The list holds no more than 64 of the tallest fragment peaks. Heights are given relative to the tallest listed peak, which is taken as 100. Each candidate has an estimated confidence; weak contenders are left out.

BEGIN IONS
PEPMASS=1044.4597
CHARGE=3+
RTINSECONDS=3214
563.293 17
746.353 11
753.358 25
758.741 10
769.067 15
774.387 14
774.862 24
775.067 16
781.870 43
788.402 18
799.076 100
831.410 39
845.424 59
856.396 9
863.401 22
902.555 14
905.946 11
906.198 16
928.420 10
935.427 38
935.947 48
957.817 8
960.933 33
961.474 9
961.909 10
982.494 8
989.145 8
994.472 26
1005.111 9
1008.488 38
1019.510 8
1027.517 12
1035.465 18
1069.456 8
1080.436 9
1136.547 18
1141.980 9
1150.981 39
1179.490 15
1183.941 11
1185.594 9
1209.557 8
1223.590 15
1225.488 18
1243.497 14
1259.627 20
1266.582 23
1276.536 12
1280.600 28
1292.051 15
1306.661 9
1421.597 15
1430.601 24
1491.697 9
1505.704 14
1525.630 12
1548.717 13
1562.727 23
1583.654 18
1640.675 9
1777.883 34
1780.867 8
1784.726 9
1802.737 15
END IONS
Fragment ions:
ion	m/z
y7	774.39
y8	831.41
y9	994.47
y11	1209.56
y12	1266.58
y14	1491.70
y14^2	746.35
y15	1548.72
y15^2	774.86
y16^2	856.40
y18^2	928.42
b12	1276.54
b15	1583.65
b16	1640.68
b19^2	961.91
b21^2	1069.46
b22^2	1150.98
b23^2	1179.49
b25^2	1292.05
b28^2	1430.60
b22-H2O^2	1141.98
b28-H2O^2	1421.60
Proposed sequence: HSGVGSYQQNSMGSYGPQGSQYGPQGGYPR
P(correct): 0.90
Chemical formula: C133H191N41O46S | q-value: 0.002 | Peptide ends: one end was not made by the enzyme

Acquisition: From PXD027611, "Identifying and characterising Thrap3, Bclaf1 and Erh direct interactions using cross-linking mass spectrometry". Sample source (organism): Mus musculus. Sample conditions: strain: mouse embryonic stem cells; material: nuclear extract; treatment: DSSO cross-linking; extract: anti-ARID1A immunoprecipitation, high-pH reversed-phase fractionated. The protein sample was treated with trypsin for digestion. Instrument: Orbitrap Fusion Lumos, CID.